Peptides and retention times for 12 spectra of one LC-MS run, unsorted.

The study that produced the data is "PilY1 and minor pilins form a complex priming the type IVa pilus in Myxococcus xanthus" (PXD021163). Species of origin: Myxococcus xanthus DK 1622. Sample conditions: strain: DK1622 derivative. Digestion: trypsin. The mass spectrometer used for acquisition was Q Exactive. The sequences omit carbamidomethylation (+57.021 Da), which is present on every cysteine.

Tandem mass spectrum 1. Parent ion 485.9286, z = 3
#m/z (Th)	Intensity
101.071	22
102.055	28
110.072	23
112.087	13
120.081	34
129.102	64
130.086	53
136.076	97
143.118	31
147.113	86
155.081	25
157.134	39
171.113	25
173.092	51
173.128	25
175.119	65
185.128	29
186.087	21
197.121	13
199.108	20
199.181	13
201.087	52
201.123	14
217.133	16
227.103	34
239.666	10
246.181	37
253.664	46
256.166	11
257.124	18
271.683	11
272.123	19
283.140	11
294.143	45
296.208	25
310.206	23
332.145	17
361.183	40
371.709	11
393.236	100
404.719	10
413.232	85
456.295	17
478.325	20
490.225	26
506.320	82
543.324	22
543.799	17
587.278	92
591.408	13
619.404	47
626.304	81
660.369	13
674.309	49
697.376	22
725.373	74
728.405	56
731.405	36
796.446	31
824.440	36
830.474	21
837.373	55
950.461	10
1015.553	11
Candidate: RVHLLYSPEGER (99%)
Fragment annotation:
175.119 → y1
361.183 → y3
490.225 → y4
587.278 → y5
294.143 → y5++
674.309 → y6
837.373 → y7
950.461 → y8
393.236 → b3
197.121 → b3++
506.320 → b4
253.664 → b4++
619.404 → b5
310.206 → b5++
120.081 → b2-NH3++
478.325 → a4
591.408 → a5
102.055 → immonium E
110.072 → immonium H
112.087 → immonium R-NH3
136.076 → immonium Y
Retention time: 30.3 min

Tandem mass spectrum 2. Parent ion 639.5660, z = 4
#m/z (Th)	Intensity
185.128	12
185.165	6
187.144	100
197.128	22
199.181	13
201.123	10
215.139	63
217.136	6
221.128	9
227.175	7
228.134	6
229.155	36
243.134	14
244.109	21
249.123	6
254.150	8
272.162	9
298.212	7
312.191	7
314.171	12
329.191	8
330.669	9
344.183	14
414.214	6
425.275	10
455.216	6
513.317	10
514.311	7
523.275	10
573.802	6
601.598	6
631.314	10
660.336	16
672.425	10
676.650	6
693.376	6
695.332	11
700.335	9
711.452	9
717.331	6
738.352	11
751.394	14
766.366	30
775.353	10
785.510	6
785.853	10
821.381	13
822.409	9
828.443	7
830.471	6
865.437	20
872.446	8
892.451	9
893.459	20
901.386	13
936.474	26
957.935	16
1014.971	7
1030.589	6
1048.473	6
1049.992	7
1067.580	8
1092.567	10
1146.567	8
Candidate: TLELALLCAHAQWCLDHGHGPR (99%)
Fragment annotation:
329.191 → y3
523.275 → y5
660.336 → y6
330.669 → y6++
775.353 → y7
1048.473 → y9
717.331 → y12++
785.853 → y13++
821.381 → y14++
901.386 → y15++
957.935 → y16++
676.650 → y17+++
1049.992 → y18++
700.335 → y18+++
215.139 → b2
344.183 → b3
197.128 → b2-H2O
187.144 → a2
185.128 → internal LA
199.181 → internal LL-CO
227.175 → internal LL
243.134 → internal LE
298.212 → internal LAL
314.171 → internal ELA
Retention time: 73.7 min

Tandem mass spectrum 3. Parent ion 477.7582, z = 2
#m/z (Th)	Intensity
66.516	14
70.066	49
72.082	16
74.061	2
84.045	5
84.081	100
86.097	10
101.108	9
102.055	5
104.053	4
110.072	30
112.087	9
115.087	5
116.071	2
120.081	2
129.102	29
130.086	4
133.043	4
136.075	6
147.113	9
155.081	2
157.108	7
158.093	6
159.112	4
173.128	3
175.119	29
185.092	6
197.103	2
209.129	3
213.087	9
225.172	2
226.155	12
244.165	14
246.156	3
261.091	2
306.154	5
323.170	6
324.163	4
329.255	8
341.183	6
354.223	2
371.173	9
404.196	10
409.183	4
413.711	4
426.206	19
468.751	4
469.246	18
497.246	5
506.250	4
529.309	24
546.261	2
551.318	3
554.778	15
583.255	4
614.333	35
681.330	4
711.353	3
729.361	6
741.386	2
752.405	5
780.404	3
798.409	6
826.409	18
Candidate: KPDPICPK (99%)
Fragment annotation:
147.113 → y1
244.165 → y2
404.196 → y3
614.333 → y5
729.361 → y6
826.409 → y7
413.711 → y7++
226.155 → b2
341.183 → b3
551.318 → b5
711.353 → b6
129.102 → y1-H2O
130.086 → y1-NH3
209.129 → b2-NH3
323.170 → b3-H2O
101.108 → a1
468.751 → precursor-H2O++
469.246 → precursor-NH3++
371.173 → internal PIC
583.255 → internal PDPIC
70.066 → immonium P
84.081 → immonium K-NH3
86.097 → immonium L/I
133.043 → immonium C(cam)
Retention time: 10.0 min

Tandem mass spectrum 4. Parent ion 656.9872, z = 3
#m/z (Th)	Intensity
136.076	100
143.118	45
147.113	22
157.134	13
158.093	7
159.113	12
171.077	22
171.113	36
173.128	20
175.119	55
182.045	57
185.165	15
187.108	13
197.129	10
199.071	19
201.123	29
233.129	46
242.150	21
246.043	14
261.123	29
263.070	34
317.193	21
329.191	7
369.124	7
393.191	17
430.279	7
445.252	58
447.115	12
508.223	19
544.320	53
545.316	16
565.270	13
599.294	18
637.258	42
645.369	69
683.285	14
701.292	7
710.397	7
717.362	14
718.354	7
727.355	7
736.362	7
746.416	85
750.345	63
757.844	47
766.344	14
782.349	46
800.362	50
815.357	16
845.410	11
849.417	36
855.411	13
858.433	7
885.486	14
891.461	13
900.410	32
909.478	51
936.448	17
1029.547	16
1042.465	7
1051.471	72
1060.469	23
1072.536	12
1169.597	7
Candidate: ESLM[Oxidation]HSVPYYTTVQAAR (99%)
Fragment annotation:
175.119 → y1
317.193 → y3
445.252 → y4
544.320 → y5
645.369 → y6
746.416 → y7
909.478 → y8
1072.536 → y9
1169.597 → y10
701.292 → b6
800.362 → b7
1060.469 → b9
158.093 → y1-NH3
891.461 → y8-H2O
199.071 → b2-H2O
683.285 → b6-H2O
736.362 → b7-CH4SO
782.349 → b7-H2O
1042.465 → b9-H2O
159.113 → internal SV-CO
173.128 → internal SL-CO
187.108 → internal SV
197.129 → internal VP
201.123 → internal SL
233.129 → internal PY-CO
261.123 → internal PY
136.076 → immonium Y
Retention time: 44.8 min

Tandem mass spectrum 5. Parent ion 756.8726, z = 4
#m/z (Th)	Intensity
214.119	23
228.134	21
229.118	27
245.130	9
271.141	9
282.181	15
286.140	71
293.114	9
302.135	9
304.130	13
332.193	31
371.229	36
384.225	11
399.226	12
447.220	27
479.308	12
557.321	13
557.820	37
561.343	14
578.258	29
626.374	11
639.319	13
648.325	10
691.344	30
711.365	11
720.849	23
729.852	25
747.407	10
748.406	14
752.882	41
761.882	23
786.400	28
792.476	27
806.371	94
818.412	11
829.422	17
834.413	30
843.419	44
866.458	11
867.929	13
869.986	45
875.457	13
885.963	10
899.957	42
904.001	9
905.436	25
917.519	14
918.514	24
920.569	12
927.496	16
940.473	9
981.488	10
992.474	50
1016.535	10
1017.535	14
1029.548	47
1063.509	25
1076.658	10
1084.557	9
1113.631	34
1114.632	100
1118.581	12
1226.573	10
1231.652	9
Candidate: NLPSAKPENHGYLTYIYASVDLMDGQK (99%)
Fragment annotation:
332.193 → y3
447.220 → y4
578.258 → y5
691.344 → y6
806.371 → y7
905.436 → y8
992.474 → y9
1063.509 → y10
1226.573 → y11
228.134 → b2
711.365 → b13++
761.882 → b14++
843.419 → b15++
899.957 → b16++
981.488 → b17++
752.882 → b14-H2O++
834.413 → b15-H2O++
302.135 → internal SVD
384.225 → internal PSAK
Probable second peptide in the scan: VEGLPVGLGEPIFGK/2 at m/z 756.43, with b2 229.118, b3 286.140, b4 399.226, y5 561.343, y7 747.407, y11 1113.631
Retention time: 88.6 min

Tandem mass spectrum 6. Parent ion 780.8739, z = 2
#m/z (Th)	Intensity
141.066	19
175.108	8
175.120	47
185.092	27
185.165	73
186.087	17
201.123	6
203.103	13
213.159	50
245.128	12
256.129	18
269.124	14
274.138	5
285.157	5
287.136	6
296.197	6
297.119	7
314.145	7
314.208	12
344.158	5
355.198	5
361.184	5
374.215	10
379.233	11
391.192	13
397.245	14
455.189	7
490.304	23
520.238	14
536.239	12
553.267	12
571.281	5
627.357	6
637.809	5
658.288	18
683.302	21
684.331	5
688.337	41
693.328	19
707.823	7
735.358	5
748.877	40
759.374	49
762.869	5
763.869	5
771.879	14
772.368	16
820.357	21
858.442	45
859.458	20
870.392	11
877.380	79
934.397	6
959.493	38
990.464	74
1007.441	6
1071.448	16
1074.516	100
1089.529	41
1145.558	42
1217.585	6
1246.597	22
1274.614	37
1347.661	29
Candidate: GTQGQVLGHYETDR (99%)
Fragment annotation:
175.120 → y1
391.192 → y3
520.238 → y4
683.302 → y5
820.357 → y6
877.380 → y7
990.464 → y8
1089.529 → y9
1217.585 → y10
1274.614 → y11
637.809 → y11++
287.136 → b3
344.158 → b4
571.281 → b6
693.328 → y12-NH3++
141.066 → b2-H2O
269.124 → b3-H2O
455.189 → b5-NH3
553.267 → b6-H2O
771.879 → precursor-H2O++
772.368 → precursor-NH3++
285.157 → internal GQV
314.145 → internal QGQ
Probable second peptide in the scan: LVTTADTVAGQEAQR/2 at m/z 780.41, with b2 213.159, b3 314.208, y3 374.215, y6 688.337, y7 759.374, y8 858.442, y9 959.493, y10 1074.516, y11 1145.558, y12 1246.597
Retention time: 24.1 min

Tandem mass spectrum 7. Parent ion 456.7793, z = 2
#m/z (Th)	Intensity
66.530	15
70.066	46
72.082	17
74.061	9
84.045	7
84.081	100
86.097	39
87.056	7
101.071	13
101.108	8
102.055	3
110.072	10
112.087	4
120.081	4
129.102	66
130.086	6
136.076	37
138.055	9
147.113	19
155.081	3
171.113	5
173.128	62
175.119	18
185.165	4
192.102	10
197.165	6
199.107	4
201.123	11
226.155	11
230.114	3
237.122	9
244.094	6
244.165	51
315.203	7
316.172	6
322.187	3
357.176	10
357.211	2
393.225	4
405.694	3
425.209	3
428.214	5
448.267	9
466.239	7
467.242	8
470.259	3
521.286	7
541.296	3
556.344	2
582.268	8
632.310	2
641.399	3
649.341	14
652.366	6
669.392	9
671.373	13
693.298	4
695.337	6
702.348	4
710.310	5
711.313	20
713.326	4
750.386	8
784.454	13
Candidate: KLDQLAPK (99%)
Fragment annotation:
147.113 → y1
244.165 → y2
315.203 → y3
556.344 → y5
671.373 → y6
784.454 → y7
357.211 → b3
669.392 → b6
129.102 → y1-H2O
130.086 → y1-NH3
226.155 → y2-H2O
652.366 → b6-NH3
101.108 → a1
641.399 → a6
448.267 → precursor-NH3++
357.176 → internal LDQ
428.214 → internal DQLA
470.259 → internal LDQL
70.066 → immonium P
84.045 → immonium Q-NH3
84.081 → immonium K-NH3
86.097 → immonium L/I
101.071 → immonium Q
Probable second peptide in the scan: YTQQAFR/2 at m/z 457.23, with y1 175.119, y2 322.187, y3 393.225, y4 521.286, y5 649.341, y6 750.386
Retention time: 16.4 min

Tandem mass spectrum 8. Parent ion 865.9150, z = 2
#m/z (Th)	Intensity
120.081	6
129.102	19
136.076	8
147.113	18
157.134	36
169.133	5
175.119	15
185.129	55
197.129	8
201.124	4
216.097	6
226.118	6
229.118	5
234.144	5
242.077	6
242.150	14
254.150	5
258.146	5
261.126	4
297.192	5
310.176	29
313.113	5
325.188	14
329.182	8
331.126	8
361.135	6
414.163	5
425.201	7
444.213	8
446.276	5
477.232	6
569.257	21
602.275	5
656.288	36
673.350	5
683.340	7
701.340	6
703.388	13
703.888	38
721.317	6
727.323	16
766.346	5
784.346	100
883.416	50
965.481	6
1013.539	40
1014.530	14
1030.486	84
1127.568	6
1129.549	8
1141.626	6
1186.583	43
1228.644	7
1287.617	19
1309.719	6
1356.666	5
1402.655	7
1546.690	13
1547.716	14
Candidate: LAGSDTGVFVGASGSDYK (99%)
Fragment annotation:
147.113 → y1
310.176 → y2
425.201 → y3
569.257 → y5
656.288 → y6
727.323 → y7
784.346 → y8
883.416 → y9
1030.486 → y10
1129.549 → y11
1186.583 → y12
1287.617 → y13
1402.655 → y14
1546.690 → y16
185.129 → b2
242.150 → b3
329.182 → b4
444.213 → b5
602.275 → b7
701.340 → b8
129.102 → y1-H2O
766.346 → y8-H2O
683.340 → b8-H2O
157.134 → a2
673.350 → a8
216.097 → internal AGS
258.146 → internal TGV
331.126 → internal AGSD
361.135 → internal GSDT
120.081 → immonium F
136.076 → immonium Y
Retention time: 47.2 min

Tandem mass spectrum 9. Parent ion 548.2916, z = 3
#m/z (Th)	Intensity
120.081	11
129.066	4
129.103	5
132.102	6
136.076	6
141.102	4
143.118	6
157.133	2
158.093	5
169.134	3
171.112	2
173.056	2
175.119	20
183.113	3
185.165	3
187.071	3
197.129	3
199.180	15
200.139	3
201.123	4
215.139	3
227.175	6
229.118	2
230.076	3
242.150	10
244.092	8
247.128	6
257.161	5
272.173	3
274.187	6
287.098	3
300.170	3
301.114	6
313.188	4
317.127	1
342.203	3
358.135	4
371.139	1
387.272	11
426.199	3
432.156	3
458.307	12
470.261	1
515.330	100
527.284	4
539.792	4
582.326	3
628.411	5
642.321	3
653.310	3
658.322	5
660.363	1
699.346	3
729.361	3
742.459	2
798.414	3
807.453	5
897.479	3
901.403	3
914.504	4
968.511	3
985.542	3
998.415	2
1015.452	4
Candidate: LLDQGMAGDNIGALVR (99%)
Fragment annotation:
175.119 → y1
274.187 → y2
387.272 → y3
458.307 → y4
515.330 → y5
628.411 → y6
742.459 → y7
914.504 → y9
985.542 → y10
227.175 → b2
342.203 → b3
470.261 → b4
527.284 → b5
658.322 → b6
729.361 → b7
901.403 → b9
1015.452 → b10
158.093 → y1-NH3
257.161 → y2-NH3
897.479 → y9-NH3
968.511 → y10-NH3
199.180 → a2
129.066 → internal AG
143.118 → internal IG-CO
171.112 → internal IG
173.056 → internal GD
201.123 → internal LD-CO
229.118 → internal LD
230.076 → internal DN
242.150 → internal IGA
244.092 → internal DQ
287.098 → internal GDN
301.114 → internal DQG
317.127 → internal QGM
358.135 → internal AGDN
432.156 → internal DQGM
Retention time: 71.2 min

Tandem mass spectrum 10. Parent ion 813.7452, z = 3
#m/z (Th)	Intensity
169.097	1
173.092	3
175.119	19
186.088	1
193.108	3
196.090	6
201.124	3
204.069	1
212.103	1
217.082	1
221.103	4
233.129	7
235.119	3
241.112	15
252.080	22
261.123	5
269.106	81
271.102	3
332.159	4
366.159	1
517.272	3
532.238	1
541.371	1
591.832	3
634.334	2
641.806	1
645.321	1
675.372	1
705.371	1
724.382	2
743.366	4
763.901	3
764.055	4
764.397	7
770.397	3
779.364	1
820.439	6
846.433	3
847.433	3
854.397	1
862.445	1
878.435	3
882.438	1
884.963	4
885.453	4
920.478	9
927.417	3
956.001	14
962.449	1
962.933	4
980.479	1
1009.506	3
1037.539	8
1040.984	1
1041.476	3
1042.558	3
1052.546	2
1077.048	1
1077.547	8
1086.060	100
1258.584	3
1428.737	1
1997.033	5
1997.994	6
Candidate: MHPYAAELSQELGLRPEQVDR (99%)
Fragment annotation:
175.119 → y1
517.272 → y4
743.366 → y6
591.832 → y10++
763.901 → y13++
820.439 → y14++
884.963 → y15++
920.478 → y16++
956.001 → y17++
1037.539 → y18++
1086.060 → y19++
269.106 → b2
366.159 → b3
882.438 → y7-NH3
1052.546 → y9-NH3
1077.048 → y19-H2O++
1077.547 → y19-NH3++
241.112 → a2
201.124 → internal LS
233.129 → internal PY-CO
235.119 → internal HP
261.123 → internal PY
332.159 → internal PYA
532.238 → internal PYAAE
645.321 → internal PYAAEL
Retention time: 64.8 min

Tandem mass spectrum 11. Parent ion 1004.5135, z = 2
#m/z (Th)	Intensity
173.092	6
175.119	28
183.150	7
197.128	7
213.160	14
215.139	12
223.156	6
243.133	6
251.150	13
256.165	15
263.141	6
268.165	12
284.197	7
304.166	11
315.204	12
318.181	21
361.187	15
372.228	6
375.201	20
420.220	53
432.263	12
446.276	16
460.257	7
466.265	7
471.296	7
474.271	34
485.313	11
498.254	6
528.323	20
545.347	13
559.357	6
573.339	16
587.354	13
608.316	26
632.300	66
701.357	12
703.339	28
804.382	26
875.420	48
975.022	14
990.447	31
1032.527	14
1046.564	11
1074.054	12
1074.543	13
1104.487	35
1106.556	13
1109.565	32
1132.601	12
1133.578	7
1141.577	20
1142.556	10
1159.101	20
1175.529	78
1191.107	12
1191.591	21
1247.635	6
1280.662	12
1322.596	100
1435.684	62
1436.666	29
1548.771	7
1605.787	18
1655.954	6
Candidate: VGVFGLLFANDATAPDSSAR (99%)
Fragment annotation:
175.119 → y1
420.220 → y4
632.300 → y6
703.339 → y7
804.382 → y8
875.420 → y9
990.447 → y10
1104.487 → y11
1175.529 → y12
1322.596 → y13
1435.684 → y14
1548.771 → y15
1605.787 → y16
256.165 → b3
460.257 → b5
573.339 → b6
432.263 → a5
545.347 → a6
173.092 → internal AT
284.197 → internal GLL
304.166 → internal GVF
318.181 → internal FGL
361.187 → internal GVFG
Retention time: 101.5 min

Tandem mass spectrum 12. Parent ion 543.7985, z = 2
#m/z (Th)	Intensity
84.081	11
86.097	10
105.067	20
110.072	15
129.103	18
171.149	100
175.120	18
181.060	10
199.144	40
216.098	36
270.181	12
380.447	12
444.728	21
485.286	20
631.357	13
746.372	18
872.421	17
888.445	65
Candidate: VVAADKDVNR (99%)
Fragment annotation:
175.120 → y1
631.357 → y5
746.372 → y6
888.445 → y8
444.728 → y8++
199.144 → b2
270.181 → b3
171.149 → a2
84.081 → immonium K-NH3
Retention time: 7.3 min